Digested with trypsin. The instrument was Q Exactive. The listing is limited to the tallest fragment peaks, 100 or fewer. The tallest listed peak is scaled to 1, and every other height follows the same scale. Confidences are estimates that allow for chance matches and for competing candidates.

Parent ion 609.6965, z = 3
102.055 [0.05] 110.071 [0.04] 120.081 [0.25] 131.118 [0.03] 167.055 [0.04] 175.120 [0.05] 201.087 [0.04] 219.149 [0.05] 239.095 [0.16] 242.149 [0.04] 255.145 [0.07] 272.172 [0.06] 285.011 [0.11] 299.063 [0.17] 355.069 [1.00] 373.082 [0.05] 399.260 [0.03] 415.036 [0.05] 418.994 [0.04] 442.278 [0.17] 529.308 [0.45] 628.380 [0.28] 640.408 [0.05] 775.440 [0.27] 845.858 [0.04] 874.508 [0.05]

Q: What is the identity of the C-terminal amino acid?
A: It is arginine (R).

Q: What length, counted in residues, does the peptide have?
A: Residue count: 17.

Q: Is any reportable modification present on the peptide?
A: No modification to report.

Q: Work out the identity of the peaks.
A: 102.055 is imm(E); 120.081 is imm(F); 175.120 is y1; 201.087 is int(AE); 242.149 is b2; 255.145 is y2-NH3; 272.172 is y2; 399.260 is int(TALL); 442.278 is y4; 529.308 is y5; 628.380 is y6; 640.408 is b6; 775.440 is y7; 874.508 is y8

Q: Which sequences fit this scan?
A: LQTALLLAEVFVSGLPR (99%)

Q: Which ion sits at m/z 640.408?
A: m/z 640.408 = b6; the first 6 residues (LQTALL), charge 1+.

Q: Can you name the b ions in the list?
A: b2 and b6.

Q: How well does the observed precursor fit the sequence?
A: The theoretical value, m/z 609.6961, yields a relative error of +0.6 ppm.

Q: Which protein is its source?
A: Sucrose synthase (SHCRBa_119_B13_R_140, A0A059Q181, Saccharum hybrid), residues 209 to 225.